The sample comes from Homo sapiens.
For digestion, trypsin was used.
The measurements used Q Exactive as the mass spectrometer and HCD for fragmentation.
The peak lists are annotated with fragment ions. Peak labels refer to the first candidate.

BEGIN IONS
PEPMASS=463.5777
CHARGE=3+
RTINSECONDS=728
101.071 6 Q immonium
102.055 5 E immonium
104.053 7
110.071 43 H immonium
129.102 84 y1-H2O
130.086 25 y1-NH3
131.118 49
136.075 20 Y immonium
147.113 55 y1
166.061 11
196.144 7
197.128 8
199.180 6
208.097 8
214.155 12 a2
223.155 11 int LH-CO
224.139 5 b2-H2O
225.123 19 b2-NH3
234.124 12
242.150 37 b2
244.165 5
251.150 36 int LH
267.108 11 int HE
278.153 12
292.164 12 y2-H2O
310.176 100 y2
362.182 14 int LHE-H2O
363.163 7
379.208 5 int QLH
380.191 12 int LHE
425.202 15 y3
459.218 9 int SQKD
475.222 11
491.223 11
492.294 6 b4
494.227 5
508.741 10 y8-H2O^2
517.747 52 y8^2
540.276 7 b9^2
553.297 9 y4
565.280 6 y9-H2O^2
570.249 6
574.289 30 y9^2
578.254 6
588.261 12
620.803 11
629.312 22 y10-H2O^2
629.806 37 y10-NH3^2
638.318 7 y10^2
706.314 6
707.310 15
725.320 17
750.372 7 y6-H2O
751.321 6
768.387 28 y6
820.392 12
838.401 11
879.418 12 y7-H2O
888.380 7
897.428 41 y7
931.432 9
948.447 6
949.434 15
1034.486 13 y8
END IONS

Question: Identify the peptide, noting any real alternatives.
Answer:
#1 LQLHESQKDYK [0.99]

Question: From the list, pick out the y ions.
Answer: y1, y2, y3, y4, y6, y7, y8, y9 and y10.

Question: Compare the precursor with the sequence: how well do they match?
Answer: By calculation the m/z is 463.5771, which means an error of +1.2 ppm.

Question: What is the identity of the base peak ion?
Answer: The m/z 310.176 peak is y2, meaning the last 2 residues (YK), charge 1+.